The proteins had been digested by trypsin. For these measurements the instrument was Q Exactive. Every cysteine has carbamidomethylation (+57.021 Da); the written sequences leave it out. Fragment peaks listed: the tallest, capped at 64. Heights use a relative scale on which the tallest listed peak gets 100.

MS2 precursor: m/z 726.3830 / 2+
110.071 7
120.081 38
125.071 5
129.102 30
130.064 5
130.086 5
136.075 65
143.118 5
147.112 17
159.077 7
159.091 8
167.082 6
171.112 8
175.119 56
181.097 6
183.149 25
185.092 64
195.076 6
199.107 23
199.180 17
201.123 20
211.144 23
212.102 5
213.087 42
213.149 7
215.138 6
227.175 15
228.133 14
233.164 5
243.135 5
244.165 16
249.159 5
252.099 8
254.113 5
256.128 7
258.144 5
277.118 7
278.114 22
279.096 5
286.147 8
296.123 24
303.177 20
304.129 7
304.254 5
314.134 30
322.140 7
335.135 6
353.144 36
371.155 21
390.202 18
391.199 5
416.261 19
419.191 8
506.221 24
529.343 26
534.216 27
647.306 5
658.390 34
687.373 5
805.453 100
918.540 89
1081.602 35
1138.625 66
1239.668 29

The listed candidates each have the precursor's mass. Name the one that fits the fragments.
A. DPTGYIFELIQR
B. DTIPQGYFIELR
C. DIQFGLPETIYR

Final answer: A, DPTGYIFELIQR.

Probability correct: 99%
Fragment annotation:
* 805.453 = y(6)+
* 918.540 = y(7)+
* 1138.625 = y(9)+
* 136.075 = imm(Y)
* 185.092 = a(2)+
* 175.119 = y(1)+
* 213.087 = b(2)+
* 120.081 = imm(F)
* 353.144 = b(4)-H2O+
* 1081.602 = y(8)+
* 658.390 = y(5)+
* 314.134 = b(3)+
* 1239.668 = y(10)+
* 534.216 = b(5)+
* 529.343 = y(4)+
* 296.123 = b(3)-H2O+
* 506.221 = a(5)+
* 199.107 = internal-PT
* 371.155 = b(4)+
* 303.177 = y(2)+
* 416.261 = y(3)+
* 390.202 = internal-IFE
* 199.180 = internal-LI-CO
* 227.175 = internal-LI
* 286.147 = y(2)-NH3+
* 171.112 = internal-PT-CO
* 419.191 = internal-PTGY
* 159.077 = internal-TG
* 277.118 = internal-FE
* 322.140 = internal-TGY
* 304.129 = internal-TGY-H2O
* 256.128 = internal-PTG
* 215.138 = internal-EL-CO
* 195.076 = b(2)-H2O+
* 181.097 = internal-PT-H2O
* 243.135 = internal-EL
* 647.306 = b(6)+